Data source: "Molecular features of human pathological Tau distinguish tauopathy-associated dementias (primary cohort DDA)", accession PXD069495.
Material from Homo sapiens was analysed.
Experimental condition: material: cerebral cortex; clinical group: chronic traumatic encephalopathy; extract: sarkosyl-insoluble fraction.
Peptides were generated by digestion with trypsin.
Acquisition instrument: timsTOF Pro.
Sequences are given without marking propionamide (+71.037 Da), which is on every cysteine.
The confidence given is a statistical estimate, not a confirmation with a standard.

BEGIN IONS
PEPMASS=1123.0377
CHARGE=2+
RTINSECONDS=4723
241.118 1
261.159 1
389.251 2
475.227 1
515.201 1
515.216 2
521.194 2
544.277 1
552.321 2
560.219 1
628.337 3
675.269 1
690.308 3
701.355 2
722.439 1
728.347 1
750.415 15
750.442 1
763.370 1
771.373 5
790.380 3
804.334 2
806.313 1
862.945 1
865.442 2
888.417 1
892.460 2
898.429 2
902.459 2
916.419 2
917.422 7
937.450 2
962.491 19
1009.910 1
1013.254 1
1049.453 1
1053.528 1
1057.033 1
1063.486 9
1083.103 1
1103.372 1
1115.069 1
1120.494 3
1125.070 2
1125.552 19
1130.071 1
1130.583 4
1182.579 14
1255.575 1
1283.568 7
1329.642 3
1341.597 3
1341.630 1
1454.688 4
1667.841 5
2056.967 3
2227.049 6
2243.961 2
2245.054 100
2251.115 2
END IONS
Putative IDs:
1) TSCTGGPQLFGYPDPTYLTR | 0.99
Modified residues: only the fixed ones
Error: +3.9 ppm
Matched intensity: 72%
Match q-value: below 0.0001
Taxon: Homo sapiens
Observed mass: 2244.061 Da
Residues whose order the peaks leave open: T1-S2, C3-G5, Q8-L9, P15-T16, L18-R20
Identified fragments:
mz,ion
389.25,y3
521.19,b5
552.32,y4
560.22,b6-H2O
675.27,b7
750.42,y6
862.95,y15²⁺
865.44,y7
888.42,a9
916.42,b9
962.49,y8
1063.49,b10
1120.49,b11
1125.55,y9
1182.58,y10
1255.58,a12
1283.57,b12
1329.64,y11
1667.84,y14
2056.97,y18
2245.05,prec